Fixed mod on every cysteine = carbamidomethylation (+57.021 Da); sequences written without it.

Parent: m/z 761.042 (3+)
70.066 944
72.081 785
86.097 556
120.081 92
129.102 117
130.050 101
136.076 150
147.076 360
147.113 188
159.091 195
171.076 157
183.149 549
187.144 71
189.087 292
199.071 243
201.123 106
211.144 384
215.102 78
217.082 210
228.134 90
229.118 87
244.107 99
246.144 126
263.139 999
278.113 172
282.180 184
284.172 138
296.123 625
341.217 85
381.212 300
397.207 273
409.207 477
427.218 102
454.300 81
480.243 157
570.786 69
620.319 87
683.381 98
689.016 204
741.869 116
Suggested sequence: ESPLADSVGWVDVDQGTLQHK (confidence 90%)
PTMs: none
Formula: C99H153N27O35
Calculated mass: 2280.1022 Da
Intensity explained: 71%
Cleavages seen: 8 of 20
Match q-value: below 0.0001
Protein's organism: Cryptococcus neoformans
Observed mass: 2280.104 Da
Residues whose order the peaks leave open: E1-S2, P3-L4, A5-V8, G9-W10, D12-Q15, G16-Q19
Matched peaks:
imm P 70.07
imm V 72.08
imm L/I 86.10
y1-H2O 129.10
y1 147.11
imm W 159.09
internal PL-CO 183.15
a2 189.09
b2-H2O 199.07
internal PL 211.14
internal VD 215.10
b2 217.08
internal GW 244.11
internal PLA 282.18
y2 284.17
b3-H2O 296.12
internal PLAD 397.21
b4-H2O 409.21
b4 427.22
b5-H2O 480.24
y10(2+) 570.79
y11(2+) 620.32
y6 683.38
y19(3+) 689.02
y13(2+) 741.87

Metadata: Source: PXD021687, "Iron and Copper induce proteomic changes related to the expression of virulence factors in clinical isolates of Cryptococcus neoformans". The biological material was derived from Cryptococcus neoformans VNI. Sample details: strain: clinical isolate 2807 (VNI); material: cytoplasmic protein extract of yeast cells; medium: minimal medium. Proteins were digested with trypsin. Spectrometer: Q Exactive HF.